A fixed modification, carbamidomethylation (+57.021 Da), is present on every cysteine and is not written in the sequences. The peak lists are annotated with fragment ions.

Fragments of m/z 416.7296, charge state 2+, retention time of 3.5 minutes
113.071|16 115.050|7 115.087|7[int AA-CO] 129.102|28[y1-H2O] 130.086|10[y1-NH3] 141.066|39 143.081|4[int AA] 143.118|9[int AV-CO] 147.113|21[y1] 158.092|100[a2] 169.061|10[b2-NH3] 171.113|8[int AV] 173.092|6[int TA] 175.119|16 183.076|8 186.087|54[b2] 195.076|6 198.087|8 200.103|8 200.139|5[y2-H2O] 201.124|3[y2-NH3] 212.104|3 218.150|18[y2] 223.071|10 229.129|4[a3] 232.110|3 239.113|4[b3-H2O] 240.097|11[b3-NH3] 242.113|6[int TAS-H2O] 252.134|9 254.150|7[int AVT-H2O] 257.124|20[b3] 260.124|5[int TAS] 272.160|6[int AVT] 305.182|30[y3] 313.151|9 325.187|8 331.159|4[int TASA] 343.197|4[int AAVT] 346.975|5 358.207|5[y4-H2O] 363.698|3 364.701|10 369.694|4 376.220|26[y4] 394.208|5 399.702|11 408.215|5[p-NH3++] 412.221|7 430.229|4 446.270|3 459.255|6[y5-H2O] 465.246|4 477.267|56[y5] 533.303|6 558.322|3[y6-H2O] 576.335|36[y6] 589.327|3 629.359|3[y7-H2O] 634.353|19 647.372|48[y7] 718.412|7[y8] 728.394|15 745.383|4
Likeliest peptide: NAAVTASAK
Posterior probability: 99%
Also possible: -
Molecular formula: C34H61N11O13; Calculated mass: 831.4450 Da; Precursor mass error: -0.5 ppm; Share of listed intensity explained: 70%; Cleavages seen: 8 of 8; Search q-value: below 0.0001; Observed mass: 831.445 Da

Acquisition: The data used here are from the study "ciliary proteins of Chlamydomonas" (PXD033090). The origin of the sample is Chlamydomonas reinhardtii. Protein cleavage by trypsin. These are HCD spectra acquired on Q Exactive HF.